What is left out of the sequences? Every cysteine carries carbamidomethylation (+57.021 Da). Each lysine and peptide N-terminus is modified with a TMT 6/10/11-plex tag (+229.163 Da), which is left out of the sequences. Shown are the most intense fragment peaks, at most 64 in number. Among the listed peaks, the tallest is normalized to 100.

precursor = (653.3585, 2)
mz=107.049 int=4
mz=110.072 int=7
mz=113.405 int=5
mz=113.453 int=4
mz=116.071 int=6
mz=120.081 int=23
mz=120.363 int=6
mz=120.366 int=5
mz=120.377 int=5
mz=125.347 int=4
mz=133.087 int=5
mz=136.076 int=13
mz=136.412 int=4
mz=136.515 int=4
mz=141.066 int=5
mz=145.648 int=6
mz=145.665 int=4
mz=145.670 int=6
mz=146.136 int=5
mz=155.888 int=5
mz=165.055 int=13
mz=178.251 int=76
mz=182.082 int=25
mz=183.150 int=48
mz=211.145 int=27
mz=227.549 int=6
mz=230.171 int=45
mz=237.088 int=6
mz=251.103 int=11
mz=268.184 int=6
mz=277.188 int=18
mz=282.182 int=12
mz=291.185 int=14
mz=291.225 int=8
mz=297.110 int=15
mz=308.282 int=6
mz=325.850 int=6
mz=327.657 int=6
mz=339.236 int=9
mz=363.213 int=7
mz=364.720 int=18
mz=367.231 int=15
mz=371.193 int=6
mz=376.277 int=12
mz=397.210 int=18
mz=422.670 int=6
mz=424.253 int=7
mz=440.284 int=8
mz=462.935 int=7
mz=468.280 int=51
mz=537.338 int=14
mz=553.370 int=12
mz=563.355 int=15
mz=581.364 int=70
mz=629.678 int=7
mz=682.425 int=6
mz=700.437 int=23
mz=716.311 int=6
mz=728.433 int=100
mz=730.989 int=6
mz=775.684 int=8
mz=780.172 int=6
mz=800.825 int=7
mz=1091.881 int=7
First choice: HTLFPLADY
Posterior probability: 99%
Also possible: none found
Modified residues: only the fixed ones
Calculated mass: 1304.6968 Da
Mass error: +4.3 ppm
Share of listed intensity explained: 60%
Bonds covered: 6 of 8
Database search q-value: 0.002
Species: Desulfitobacterium hafniense
Termini: one end was not made by the enzyme
Residues whose order the peaks leave open: P5-A7
Explained peaks: H immonium at 110.07, F immonium at 120.08, Y immonium at 136.08, y1 at 182.08, int PL-CO at 183.15, int PL at 211.15, tag ion at 230.17, int PLA at 282.18, y2 at 297.11, a1 at 339.24, b4++ at 364.72, b1 at 367.23, int PLAD at 397.21, a2 at 440.28, b2 at 468.28, a3 at 553.37, b3-H2O at 563.36, b3 at 581.36, a4 at 700.44, b4 at 728.43

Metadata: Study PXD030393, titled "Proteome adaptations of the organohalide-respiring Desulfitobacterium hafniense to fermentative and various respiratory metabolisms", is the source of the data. The sample was obtained from Desulfitobacterium hafniense DCB-2. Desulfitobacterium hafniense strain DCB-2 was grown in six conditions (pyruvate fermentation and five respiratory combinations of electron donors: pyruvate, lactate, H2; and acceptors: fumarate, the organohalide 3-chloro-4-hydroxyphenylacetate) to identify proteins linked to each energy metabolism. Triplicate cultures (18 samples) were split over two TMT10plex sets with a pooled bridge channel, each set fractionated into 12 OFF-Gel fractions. Conditions of this sample: strain: DCB-2; material: cells; extract: OFF-Gel peptide fraction; fraction: 04. Proteins were cut into peptides with trypsin. Spectra from Orbitrap Fusion Lumos, fragmentation method HCD.